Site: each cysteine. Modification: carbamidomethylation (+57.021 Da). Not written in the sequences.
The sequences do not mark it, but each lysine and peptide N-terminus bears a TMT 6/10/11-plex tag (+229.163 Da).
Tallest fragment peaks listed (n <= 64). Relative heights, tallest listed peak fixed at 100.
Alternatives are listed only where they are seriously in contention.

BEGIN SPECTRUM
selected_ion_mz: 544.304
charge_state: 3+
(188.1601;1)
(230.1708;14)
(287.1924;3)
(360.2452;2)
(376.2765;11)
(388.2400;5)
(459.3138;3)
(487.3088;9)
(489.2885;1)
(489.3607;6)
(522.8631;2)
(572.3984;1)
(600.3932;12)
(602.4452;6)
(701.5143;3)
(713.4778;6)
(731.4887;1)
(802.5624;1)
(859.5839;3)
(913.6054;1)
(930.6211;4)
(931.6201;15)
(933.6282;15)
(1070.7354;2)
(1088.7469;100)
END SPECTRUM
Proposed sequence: TSAVSSPLLDQQR
Posterior probability: 0.60
Competing matches: YMQMMNILK selected as M+1 0.15
The evidence is split between these peptides.
Observed mass: 1629.890 Da
Labelled peaks (best match):
- whole tag, 230.1708
- b3, 489.2885

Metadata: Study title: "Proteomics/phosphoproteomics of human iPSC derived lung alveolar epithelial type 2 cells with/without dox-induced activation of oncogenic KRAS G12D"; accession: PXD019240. The sample derives from Homo sapiens. Sample details: strain: iPSC line with NKX2-1 GFP and SFTPC tdTomato reporters; material: iPSC-derived alveolar epithelial type 2 cells; genotype: doxycycline-inducible KRAS G12D in AAVS1; extract: whole proteome; tmt mix: doxycycline vs vehicle. For digestion, trypsin was used. Spectrometer: Q Exactive HF-X. The peak lists were processed by MaxQuant, which moves fragments of known charge to their 1+ m/z.